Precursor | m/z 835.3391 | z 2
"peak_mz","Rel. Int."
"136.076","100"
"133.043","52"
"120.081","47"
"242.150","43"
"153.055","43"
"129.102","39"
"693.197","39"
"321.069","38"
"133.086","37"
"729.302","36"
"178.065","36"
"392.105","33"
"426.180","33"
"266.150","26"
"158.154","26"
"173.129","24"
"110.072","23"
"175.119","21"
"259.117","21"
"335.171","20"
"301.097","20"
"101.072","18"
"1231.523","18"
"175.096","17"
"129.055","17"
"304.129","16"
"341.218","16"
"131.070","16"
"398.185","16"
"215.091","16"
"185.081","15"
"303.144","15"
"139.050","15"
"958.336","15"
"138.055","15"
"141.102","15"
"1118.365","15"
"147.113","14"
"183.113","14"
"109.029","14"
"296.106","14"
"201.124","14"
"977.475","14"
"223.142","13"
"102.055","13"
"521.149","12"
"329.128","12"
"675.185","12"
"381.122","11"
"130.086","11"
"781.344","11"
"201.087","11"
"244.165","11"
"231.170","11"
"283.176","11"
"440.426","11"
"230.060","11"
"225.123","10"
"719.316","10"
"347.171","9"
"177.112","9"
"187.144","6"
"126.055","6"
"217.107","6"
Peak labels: y2 +VL = 231.170 | y9 = 977.475 | b2 +C[Carbamidomethyl]C[Carbamidomethyl] = 321.069 | b3 +A = 392.105 | b4 +E = 521.149 | b6 +GD = 693.197 | b9 +PPA = 958.336 | b10 +C[Carbamidomethyl] = 1118.365 | b6-H2O = 675.185 | a1 = 133.043 | int(PPA) = 266.150 | int(PAC[Carbamidomethyl]) = 329.128 | int(C[Carbamidomethyl]YG) = 381.122 | int(PPAC[Carbamidomethyl]) = 426.180 | imm(E) = 102.055 | imm(Y) = 136.076
Sequence: C[Carbamidomethyl]C[Carbamidomethyl]AEGDPPAC[Carbamidomethyl]YGTVL - very strong
Modifications: carbamidomethylation on C1, carbamidomethylation on C2 and carbamidomethylation on C10 | Explained intensity: 33% | Bonds covered: 7 of 14 | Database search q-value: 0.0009 | Protein: Albumin (Alb, P02770) | Species: Rattus norvegicus | Specificity: one end was not made by the enzyme | Order taken from the database: G5-D6, P7-A9, Y11-T13, V14-L15

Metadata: The origin of the sample is Rattus norvegicus. Recorded for this sample: method: nanoLC-MS/MS, data-dependent acquisition, label-free. The proteins were cleaved with trypsin.